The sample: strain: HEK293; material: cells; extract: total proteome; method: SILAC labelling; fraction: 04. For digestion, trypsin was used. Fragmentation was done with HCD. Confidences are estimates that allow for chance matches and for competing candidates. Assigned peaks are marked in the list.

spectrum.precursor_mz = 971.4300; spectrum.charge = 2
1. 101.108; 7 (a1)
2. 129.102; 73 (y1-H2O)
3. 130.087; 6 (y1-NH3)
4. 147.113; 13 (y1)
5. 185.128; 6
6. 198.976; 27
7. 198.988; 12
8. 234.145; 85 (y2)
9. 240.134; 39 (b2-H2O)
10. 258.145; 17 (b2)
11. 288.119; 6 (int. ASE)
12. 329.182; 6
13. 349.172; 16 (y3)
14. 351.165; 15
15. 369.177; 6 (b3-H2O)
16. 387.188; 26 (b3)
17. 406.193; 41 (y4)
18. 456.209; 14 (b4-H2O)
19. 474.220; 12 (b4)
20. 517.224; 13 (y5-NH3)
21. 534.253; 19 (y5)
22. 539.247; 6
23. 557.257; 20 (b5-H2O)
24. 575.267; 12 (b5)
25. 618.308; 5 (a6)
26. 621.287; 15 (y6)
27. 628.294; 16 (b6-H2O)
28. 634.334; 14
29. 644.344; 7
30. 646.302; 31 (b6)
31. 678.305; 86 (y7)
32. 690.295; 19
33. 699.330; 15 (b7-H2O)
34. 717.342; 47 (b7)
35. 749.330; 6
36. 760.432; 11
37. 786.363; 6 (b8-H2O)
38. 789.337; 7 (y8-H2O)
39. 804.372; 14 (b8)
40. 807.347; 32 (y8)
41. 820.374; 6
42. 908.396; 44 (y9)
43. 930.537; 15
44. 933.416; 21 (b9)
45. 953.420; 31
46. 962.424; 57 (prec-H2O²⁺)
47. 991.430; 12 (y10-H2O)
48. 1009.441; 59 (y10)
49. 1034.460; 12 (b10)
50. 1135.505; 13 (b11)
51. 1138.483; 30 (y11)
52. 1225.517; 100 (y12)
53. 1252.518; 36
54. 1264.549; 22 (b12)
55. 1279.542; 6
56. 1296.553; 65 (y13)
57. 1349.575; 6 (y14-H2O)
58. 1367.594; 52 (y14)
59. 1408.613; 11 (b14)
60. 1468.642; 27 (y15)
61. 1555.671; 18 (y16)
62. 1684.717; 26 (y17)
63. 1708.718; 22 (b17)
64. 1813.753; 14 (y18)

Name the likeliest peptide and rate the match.
1) KEESTAASETTEGSQGDSK (99%)

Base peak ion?
m/z 1225.517 is due to y12, that is, the last 12 residues (SETTEGSQGDSK), charge 1+.